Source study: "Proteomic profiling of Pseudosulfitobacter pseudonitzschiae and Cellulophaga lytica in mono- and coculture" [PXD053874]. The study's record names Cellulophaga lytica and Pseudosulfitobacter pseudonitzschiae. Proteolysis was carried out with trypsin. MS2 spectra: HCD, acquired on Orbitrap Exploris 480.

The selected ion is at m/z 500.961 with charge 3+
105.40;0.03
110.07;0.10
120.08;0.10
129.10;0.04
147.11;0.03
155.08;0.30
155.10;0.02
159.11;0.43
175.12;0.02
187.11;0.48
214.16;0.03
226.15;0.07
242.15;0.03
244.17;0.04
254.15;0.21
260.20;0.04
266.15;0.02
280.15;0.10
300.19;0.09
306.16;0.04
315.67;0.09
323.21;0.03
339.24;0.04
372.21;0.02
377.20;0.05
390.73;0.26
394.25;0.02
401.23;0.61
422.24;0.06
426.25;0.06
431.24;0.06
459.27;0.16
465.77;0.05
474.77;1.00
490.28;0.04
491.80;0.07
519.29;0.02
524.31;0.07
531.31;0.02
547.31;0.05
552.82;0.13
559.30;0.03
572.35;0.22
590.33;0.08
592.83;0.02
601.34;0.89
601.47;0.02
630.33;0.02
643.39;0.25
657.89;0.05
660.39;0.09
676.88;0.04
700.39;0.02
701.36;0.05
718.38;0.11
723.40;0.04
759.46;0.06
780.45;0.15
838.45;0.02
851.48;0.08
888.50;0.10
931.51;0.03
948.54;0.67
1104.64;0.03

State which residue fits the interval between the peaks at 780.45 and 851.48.
The residue mass of alanine (A) is 71.04, which matches the gap of 71.03.

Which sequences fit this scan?
SVIPGVPAHAIGLNR (0.99)

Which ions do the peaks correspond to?
y1 at 175.12, y4 at 459.27, y5 at 572.35, y6 at 643.39, y7 at 780.45, y7 2+ at 390.73, y8 at 851.48, y8 2+ at 426.25, y9 at 948.54, y9 2+ at 474.77, y10 2+ at 524.31, y11 at 1104.64, y11 2+ at 552.82, y12 2+ at 601.34, y12 3+ at 401.23, y13 2+ at 657.89, b2 at 187.11, b3 at 300.19, y9-NH3 at 931.51, y12-NH3 2+ at 592.83, a2 at 159.11, PG internal at 155.08, AIG internal at 242.15, PGV internal at 254.15, PAH internal at 306.16, PAHA internal at 377.20, PGVPA internal at 422.24, PAHAI internal at 490.28, PGVPAH internal at 559.30, H immonium at 110.07